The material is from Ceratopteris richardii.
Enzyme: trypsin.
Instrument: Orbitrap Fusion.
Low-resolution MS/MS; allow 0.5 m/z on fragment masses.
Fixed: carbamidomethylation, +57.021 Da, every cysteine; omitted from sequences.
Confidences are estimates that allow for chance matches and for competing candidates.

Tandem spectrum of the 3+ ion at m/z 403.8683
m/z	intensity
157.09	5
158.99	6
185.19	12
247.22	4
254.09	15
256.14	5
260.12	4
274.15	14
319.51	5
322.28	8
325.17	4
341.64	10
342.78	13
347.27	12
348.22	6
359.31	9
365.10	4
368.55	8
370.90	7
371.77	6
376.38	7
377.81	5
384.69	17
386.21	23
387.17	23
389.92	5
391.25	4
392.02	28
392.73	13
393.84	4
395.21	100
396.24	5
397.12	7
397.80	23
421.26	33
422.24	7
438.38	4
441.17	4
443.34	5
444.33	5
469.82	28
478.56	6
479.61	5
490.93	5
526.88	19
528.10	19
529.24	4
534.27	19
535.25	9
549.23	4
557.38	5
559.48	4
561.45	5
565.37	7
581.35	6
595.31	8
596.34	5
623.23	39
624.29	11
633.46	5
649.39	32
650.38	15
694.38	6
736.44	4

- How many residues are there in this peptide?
  The peptide has 10 residues.

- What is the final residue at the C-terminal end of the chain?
  Lysine, i.e. K.

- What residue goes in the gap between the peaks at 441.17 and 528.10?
  Gap: 86.93 | Match: serine (S) | Residue mass: 87.03

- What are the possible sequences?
  * RPPSDESFFK: 95%

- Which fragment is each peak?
  421.26 is b4-NH3 or y7-H2O 2+ | 469.82 is y8-H2O 2+ | 528.10 is y4 | 254.09 is b2 | 341.64 is b6 2+ | 441.17 is y3 | 438.38 is b4 | 529.24 is y4 iso1

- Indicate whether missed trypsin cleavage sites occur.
  It has none.

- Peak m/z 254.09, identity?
  The peak at m/z 254.09 is the ion b2, which here means the first 2 residues (RP), charge 1+.

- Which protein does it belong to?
  Uncharacterized protein (KP509_22G058200, A0A8T2S7J2), residues 173 to 182.

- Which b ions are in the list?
  b2, b4 and b6.